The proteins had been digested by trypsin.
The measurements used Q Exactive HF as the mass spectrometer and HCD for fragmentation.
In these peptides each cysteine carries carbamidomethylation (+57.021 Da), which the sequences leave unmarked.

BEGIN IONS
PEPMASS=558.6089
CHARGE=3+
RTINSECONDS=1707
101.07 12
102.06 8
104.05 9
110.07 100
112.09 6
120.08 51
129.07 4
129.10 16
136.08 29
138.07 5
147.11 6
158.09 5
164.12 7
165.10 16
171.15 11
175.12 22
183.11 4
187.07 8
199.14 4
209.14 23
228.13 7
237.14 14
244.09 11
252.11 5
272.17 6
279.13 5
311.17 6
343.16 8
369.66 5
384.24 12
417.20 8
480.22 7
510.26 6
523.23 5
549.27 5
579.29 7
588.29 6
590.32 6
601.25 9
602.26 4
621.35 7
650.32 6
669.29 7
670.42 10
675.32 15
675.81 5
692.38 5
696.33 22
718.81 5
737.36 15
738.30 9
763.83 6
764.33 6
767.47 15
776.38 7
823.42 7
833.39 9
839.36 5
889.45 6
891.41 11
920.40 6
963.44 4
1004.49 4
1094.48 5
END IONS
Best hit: RHIVDAMLHCHER
Confidence in the match: secure
Modified residues: only the fixed ones | Elemental formula: C69H112N26O19S2 | Calculated monoisotopic mass: 1672.8038 Da | Intensity explained: 31% | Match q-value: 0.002 | Precursor neutral mass: 1672.805 Da | Order not shown by the fragments: R1-D5, C10-E12
Matched peaks:
110.07 → immonium H
175.12 → y1
601.25 → y4
104.05 → immonium M
738.30 → y5
833.39 → y6-H2O
417.20 → y6-H2O 2+
102.06 → immonium E
823.42 → b7
621.35 → b5
112.09 → immonium R-NH3
311.17 → b5 2+
692.38 → b6
158.09 → y1-NH3
369.66 → y5 2+